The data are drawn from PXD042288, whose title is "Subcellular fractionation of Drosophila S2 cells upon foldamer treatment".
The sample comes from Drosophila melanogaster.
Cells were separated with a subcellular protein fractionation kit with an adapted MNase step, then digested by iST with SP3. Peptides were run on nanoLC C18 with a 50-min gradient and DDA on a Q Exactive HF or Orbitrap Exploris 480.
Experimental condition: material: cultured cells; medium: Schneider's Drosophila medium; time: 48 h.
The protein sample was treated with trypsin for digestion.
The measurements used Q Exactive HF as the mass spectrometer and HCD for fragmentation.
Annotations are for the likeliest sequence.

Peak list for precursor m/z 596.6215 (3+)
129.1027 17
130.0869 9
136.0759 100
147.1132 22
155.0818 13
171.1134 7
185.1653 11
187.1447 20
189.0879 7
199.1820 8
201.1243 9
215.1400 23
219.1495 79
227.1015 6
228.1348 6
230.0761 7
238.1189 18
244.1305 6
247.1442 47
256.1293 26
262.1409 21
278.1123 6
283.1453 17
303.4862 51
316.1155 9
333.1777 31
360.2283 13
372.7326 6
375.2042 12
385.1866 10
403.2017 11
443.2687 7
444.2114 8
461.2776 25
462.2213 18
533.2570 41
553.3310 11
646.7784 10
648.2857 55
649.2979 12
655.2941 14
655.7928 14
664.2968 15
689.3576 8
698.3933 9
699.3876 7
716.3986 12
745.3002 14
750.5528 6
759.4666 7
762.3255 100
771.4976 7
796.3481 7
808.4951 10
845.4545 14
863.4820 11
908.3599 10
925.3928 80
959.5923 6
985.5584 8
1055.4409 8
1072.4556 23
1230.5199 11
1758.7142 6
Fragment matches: 147.1132 = y1 +K, 262.1409 = y2 +D, 333.1777 = y3 +A, 462.2213 = y4 +E, 533.2570 = y5 +A, 648.2857 = y6 +D, 762.3255 = y7 +N, 925.3928 = y8 +Y, 1072.4556 = y9 +F, 1230.5199 = y11 +GT, 664.2968 = y12++ +P, 247.1442 = b2 +FV, 360.2283 = b3 +L, 461.2776 = b4 +T, 716.3986 = b7 +PGT, 129.1027 = y1-H2O, 130.0869 = y1-NH3, 244.1305 = y2-H2O, 444.2114 = y4-H2O, 745.3002 = y7-NH3, 908.3599 = y8-NH3, 1055.4409 = y9-NH3, 655.2941 = y12-H2O++, 443.2687 = b4-H2O, 698.3933 = b7-H2O, 845.4545 = b8-H2O, 219.1495 = a2, 155.0818 = PG internal, 187.1447 = LT-CO internal, 215.1400 = LT internal, 230.0761 = ND internal, 238.1189 = TPG-H2O internal, 256.1293 = TPG internal, 278.1123 = YN internal, 316.1155 = DAE internal, 403.2017 = PGTF internal, 136.0759 = immonium Y, 655.7928 = y12-H2O++ isotope
Peptide candidates:
* FVLTPGTFYNDAEADK 0.99
Modified residues: none
Mass error: +0.7 ppm
Matched intensity: 78%
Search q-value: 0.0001
Protein match: Calreticulin (Calr, P29413)
Neutral mass: 1786.843 Da